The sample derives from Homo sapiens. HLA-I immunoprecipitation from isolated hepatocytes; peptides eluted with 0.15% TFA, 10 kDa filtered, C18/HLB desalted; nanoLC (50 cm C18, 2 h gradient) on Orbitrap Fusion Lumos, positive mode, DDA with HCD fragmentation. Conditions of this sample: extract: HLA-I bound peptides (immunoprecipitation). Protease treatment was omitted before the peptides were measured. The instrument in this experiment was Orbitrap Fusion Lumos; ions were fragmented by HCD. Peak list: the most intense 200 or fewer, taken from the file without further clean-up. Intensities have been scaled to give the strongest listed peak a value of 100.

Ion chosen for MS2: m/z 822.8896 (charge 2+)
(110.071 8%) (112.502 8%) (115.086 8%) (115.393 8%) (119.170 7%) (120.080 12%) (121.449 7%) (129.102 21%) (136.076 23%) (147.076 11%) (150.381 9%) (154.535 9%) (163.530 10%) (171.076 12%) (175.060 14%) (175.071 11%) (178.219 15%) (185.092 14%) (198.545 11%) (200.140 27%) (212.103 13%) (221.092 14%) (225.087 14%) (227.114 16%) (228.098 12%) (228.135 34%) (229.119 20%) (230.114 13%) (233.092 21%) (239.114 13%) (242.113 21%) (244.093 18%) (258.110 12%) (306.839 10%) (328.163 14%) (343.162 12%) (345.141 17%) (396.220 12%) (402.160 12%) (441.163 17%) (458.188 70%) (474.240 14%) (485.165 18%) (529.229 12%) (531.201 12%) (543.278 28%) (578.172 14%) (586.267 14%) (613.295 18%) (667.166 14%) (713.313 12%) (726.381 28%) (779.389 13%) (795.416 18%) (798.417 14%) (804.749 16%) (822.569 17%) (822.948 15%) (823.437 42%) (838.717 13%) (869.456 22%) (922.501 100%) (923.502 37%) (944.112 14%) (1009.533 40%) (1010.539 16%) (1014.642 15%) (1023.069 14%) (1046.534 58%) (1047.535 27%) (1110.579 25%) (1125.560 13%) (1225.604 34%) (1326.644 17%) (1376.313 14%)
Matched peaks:
- y2, 227.114
- y3, 328.163
- y6, 613.295
- y7, 726.381
- y9, 922.501
- y10, 1009.533
- y11, 1110.579
- y12, 1225.604
- y13, 1326.644
- b2, 175.071
- b5-18, 402.160
- a2, 147.076
- imm H, 110.071
- y9 M+1, 923.502
- y10 M+1, 1010.539
Best hit: SSGSTDTSPVIDAVTHA [almost certain, 99%]
Chemical formula: C67H109N19O29
Precursor mass error: +0.5 ppm
Bonds covered: 10 of 16
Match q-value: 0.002
Observed mass: 1643.765 Da
Residues the ladder does not order: G3-S4, P9-V10, D12-V14, H16-A17